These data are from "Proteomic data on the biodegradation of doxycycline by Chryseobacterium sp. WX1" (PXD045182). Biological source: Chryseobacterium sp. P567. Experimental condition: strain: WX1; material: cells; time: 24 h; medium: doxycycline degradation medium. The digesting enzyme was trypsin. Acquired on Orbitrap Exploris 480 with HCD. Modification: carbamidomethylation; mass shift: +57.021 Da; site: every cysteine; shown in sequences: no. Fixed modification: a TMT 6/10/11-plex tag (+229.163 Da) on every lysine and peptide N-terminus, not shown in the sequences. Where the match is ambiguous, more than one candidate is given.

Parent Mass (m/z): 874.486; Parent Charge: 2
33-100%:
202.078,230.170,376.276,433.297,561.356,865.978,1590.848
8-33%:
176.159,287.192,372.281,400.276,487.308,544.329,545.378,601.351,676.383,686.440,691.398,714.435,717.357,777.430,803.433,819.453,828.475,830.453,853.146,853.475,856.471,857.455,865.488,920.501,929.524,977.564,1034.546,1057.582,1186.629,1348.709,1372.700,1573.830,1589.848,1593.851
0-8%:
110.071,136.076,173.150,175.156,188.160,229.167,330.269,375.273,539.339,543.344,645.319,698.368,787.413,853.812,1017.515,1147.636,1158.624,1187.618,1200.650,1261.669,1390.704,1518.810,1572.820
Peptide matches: {"GLSNINTQEWK": 0.99}
Share of listed intensity explained: 48%; Cleavages seen: 10 of 10; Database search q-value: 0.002; Source protein: TonB-dependent receptor (EU348_10060, A0A411DMJ7); Neutral mass: 1746.957 Da
Ion assignments: 376.276 = y1; 691.398 = y3; 819.453 = y4; 920.501 = y5; 1034.546 = y6; 1147.636 = y7; 1261.669 = y8; 1348.709 = y9; 287.192 = b1; 400.276 = b2; 487.308 = b3; 601.351 = b4; 714.435 = b5; 828.475 = b6; 929.524 = b7; 1057.582 = b8; 1186.629 = b9; 1372.700 = b10; 1017.515 = y6-NH3; 372.281 = a2; 686.440 = a5; 1158.624 = a9; 865.488 = precursor-H2O(2+); 865.978 = precursor-NH3(2+); 230.170 = whole tag